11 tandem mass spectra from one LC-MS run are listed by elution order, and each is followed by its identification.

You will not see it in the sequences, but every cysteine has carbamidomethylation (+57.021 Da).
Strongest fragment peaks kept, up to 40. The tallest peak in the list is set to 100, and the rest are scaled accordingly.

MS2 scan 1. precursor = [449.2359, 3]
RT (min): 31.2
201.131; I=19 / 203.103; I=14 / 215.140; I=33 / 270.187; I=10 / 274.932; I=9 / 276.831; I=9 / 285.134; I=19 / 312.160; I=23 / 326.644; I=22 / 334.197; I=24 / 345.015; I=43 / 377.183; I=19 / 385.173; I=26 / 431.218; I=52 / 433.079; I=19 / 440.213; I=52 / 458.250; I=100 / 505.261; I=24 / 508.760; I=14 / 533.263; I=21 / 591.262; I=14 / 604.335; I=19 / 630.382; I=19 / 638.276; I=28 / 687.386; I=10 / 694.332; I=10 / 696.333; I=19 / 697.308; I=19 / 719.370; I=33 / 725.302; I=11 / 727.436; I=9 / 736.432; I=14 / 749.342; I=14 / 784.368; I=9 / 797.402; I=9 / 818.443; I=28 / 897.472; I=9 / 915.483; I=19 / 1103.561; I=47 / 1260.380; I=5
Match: EISTPVDVSDRK, high
Order not shown by the fragments: E1-I2, S3-T4, V8-K12
What each peak is:
ion	m/z
a2	215.140
b3-18	312.160
b4	431.218
y8^2	458.250
y5	604.335
y6	719.370
y7	818.443
y8-18	897.472
y8	915.483
y10	1103.561

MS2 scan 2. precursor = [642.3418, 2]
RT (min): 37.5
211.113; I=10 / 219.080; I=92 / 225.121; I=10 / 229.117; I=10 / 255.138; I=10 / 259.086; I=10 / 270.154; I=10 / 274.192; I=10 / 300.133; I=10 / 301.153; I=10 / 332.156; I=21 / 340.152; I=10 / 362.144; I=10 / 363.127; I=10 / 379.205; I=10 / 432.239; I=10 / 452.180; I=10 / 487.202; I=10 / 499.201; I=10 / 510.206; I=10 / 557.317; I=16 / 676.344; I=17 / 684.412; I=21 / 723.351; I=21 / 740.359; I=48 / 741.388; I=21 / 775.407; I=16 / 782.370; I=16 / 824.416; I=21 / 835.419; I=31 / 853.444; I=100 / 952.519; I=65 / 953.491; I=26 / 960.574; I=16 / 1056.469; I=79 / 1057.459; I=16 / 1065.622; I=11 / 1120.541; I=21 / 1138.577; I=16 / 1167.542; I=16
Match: SMIVGEAGHALAK, high
Order not shown by the fragments: S1-M2, G5-K13
What each peak is:
ion	m/z
b2	219.080
y9	853.444
y10	952.519
y11	1065.622

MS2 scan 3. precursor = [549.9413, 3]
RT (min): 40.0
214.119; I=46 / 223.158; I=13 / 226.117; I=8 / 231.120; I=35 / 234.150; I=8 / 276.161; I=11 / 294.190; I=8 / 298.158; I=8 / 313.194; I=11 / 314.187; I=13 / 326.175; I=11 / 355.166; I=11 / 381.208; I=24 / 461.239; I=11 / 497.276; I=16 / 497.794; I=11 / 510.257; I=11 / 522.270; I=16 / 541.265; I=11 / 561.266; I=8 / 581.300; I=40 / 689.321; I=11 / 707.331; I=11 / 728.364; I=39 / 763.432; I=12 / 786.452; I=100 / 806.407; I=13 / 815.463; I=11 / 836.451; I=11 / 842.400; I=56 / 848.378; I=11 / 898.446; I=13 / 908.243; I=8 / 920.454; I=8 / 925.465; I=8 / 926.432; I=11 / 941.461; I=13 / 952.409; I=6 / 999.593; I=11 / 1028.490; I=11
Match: KHPEQSVNFAEFSK, very high
Order not shown by the fragments: K1-Q5, F12-K14
What each peak is:
ion	m/z
y3	381.208
y4	510.257
b10-17^2	561.266
y5	581.300
b6-18	689.321
b6	707.331
y6	728.364
b7	806.407
y7	842.400
b8	920.454
y8	941.461
y9	1028.490

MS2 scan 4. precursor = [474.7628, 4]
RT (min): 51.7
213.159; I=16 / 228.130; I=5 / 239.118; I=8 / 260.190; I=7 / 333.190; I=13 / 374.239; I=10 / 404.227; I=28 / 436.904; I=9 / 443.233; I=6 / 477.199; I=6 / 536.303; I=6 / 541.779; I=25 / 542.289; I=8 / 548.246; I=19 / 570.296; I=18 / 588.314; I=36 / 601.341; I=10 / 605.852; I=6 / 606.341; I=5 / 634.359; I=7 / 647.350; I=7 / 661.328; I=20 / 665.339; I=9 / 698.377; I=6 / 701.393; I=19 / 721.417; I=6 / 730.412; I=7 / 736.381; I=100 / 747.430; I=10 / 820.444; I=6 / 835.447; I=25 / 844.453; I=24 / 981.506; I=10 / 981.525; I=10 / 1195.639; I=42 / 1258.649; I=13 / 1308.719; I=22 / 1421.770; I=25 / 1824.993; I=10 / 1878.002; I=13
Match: AGKFPSLLTHNENLNIK, very high
Order not shown by the fragments: G2-K3, E12-L14, N15-K17
What each peak is:
ion	m/z
internal GKF	333.190
y3	374.239
b4	404.227
y9^2	541.779
b6-18	570.296
b6	588.314
y12^2	698.377
b7	701.393
y6	730.412
y14^2	820.444
y7	844.453
y8	981.506
y10	1195.639
y11	1308.719
y16	1824.993

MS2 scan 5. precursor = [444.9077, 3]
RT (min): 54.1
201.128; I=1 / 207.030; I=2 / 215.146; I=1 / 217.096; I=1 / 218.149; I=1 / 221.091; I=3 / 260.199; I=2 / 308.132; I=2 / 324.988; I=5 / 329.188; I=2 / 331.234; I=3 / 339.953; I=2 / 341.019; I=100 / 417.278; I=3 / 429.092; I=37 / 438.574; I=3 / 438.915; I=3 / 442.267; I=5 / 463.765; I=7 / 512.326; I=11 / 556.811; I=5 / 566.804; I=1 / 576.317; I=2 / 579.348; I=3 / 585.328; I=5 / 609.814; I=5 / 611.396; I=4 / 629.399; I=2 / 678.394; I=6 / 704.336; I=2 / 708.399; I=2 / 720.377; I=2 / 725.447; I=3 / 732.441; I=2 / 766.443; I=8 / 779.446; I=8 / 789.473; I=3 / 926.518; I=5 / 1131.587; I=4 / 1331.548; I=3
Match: YGSVFTVHIGPR, very high
Order not shown by the fragments: S3-V4, V7-H8, G10-R12
What each peak is:
ion	m/z
b2	221.091
y3	329.188
y4	442.267
y8^2	463.765
y10^2	556.811
y11-18^2	576.317
y11^2	585.328
y6	678.394
y7	779.446
y8	926.518

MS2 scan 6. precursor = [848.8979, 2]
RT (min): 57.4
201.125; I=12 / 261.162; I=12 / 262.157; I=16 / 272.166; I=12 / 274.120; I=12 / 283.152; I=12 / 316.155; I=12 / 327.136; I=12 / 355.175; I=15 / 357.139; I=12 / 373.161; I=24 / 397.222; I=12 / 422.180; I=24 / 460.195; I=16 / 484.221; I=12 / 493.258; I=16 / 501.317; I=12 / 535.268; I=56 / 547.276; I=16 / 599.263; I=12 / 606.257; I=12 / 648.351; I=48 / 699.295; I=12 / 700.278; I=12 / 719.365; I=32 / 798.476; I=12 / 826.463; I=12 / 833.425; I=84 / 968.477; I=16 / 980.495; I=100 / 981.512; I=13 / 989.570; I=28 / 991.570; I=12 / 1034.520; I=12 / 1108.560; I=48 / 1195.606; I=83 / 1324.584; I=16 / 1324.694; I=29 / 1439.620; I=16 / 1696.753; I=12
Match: VGTDESQFNAILCSR, very high
Order not shown by the fragments: V1-E5, N9-A10, C13-R15
What each peak is:
ion	m/z
internal LC	274.120
y3	422.180
y4	535.268
y5	648.351
b7-18	699.295
b7-17	700.278
y7	833.425
y8	980.495
y9	1108.560
y10	1195.606

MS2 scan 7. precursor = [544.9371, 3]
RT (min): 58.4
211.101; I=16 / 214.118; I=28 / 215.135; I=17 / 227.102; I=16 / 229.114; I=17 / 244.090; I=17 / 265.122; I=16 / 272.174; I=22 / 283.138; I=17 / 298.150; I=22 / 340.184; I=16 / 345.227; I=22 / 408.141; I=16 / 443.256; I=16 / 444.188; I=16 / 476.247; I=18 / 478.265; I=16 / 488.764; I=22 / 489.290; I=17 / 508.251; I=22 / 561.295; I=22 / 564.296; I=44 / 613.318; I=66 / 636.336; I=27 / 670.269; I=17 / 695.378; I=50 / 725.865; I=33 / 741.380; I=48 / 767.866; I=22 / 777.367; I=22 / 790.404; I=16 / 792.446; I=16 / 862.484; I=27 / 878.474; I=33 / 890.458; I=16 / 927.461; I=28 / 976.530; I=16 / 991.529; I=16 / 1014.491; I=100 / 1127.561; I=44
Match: VNEYLSWQHMGIR, very high
Order not shown by the fragments: V1-N2, E3-Y4, H9-M10, G11-R13
What each peak is:
ion	m/z
b2	214.118
y3	345.227
y9^2	564.296
y5	613.318
y6	741.380
y7	927.461
y8	1014.491
y9	1127.561

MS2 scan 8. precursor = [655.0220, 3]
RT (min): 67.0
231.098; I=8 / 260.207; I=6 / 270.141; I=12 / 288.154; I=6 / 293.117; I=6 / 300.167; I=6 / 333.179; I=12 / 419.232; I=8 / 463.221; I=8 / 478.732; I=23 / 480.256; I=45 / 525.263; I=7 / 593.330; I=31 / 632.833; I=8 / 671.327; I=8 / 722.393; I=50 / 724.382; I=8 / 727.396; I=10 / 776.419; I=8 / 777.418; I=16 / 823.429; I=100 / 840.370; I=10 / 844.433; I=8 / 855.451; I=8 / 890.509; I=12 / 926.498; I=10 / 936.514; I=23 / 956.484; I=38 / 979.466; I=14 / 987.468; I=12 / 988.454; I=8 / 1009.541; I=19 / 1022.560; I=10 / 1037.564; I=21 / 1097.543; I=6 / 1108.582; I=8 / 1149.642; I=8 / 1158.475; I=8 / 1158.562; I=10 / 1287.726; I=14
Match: AIKGPGTTEATLTEIFASR, high
Order not shown by the fragments: A1-E9, F16-R19
What each peak is:
ion	m/z
internal TE	231.098
b9-18^2	419.232
y4-17	463.221
y4	480.256
y5	593.330
y6	722.393
y7	823.429
b9	855.451
b10	926.498
y8	936.514
b11-18	1009.541
y9	1037.564
y10	1108.582

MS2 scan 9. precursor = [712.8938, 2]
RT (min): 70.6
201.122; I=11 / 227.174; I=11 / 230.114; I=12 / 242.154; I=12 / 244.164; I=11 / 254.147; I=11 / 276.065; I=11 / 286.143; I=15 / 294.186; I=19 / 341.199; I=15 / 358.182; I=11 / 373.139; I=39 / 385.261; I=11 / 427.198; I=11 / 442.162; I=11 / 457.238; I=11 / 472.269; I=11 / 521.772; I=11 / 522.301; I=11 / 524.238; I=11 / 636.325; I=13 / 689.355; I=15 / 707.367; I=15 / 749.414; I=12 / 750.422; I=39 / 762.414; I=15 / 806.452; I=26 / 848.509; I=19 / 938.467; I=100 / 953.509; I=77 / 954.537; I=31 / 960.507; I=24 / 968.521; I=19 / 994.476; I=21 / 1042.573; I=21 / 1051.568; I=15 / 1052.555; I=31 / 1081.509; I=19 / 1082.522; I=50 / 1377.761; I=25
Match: LGTTVFVANLDFK, very high
Order not shown by the fragments: L1-V5, L10-D11, F12-K13
What each peak is:
ion	m/z
a3	244.164
b3-18	254.147
y2	294.186
b5	472.269
y4	522.301
y5	636.325
y6-18	689.355
y6	707.367
y7	806.452
y8	953.509

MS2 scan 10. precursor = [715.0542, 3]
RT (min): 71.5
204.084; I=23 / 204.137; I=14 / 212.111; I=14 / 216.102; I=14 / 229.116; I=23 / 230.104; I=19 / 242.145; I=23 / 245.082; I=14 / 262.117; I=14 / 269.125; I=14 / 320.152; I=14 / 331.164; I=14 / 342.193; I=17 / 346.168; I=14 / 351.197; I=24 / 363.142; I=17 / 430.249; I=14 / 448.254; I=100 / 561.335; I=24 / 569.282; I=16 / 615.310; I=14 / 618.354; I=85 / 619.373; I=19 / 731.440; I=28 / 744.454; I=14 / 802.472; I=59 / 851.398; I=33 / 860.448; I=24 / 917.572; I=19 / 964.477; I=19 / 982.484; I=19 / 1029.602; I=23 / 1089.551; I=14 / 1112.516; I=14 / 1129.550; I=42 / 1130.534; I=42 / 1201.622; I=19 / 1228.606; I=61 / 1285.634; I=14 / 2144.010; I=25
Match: KLPNETSETEVIALGLPFGK, high
Order not shown by the fragments: K1-T6, S7-E10, G19-K20
What each peak is:
ion	m/z
y2	204.137
internal EV	229.116
b6^2	342.193
y3	351.197
y4	448.254
y5	561.335
y6	618.354
y7	731.440
y8	802.472
b9-18	982.484
b10-17	1112.516
b10	1129.550
b11	1228.606

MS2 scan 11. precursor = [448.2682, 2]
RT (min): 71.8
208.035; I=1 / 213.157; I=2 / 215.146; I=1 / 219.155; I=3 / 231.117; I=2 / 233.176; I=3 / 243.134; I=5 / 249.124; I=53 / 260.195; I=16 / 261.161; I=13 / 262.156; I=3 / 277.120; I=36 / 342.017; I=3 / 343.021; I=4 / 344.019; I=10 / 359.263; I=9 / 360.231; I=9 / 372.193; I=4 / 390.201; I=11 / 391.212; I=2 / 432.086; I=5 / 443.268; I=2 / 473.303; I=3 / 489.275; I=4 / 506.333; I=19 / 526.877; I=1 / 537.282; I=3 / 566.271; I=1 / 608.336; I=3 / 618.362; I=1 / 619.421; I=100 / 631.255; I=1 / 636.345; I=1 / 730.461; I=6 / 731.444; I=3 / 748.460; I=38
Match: FELFVLK, very high
Order not shown by the fragments: L6-K7
What each peak is:
ion	m/z
internal EL	243.134
a2	249.124
y2	260.195
internal LF	261.161
b2	277.120
y3	359.263
b3-18	372.193
b3	390.201
y4	506.333
y5	619.421
b5	636.345
y6-18	730.461
y6-17	731.444
y6	748.460

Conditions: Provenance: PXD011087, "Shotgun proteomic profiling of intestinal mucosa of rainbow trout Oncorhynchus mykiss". This sample is of Oncorhynchus mykiss origin. Rainbow trout were bath-exposed to Yersinia ruckeri biotype 1 (CSF007-82) or biotype 2 (A7959-11), or mock-exposed to sterile broth, and the posterior intestinal mucosa was sampled to profile proteome changes. Pools of three fish form three biological replicates per group; these runs are the information-dependent acquisition runs at 3 days post exposure. Recorded for this sample: material: posterior intestinal mucosa; treatment: mock exposure (sterile tryptic soya broth); time: 3 days post exposure; extract: FASP tryptic digest. The enzyme used for digestion was trypsin. Source instrument: TripleTOF 5600.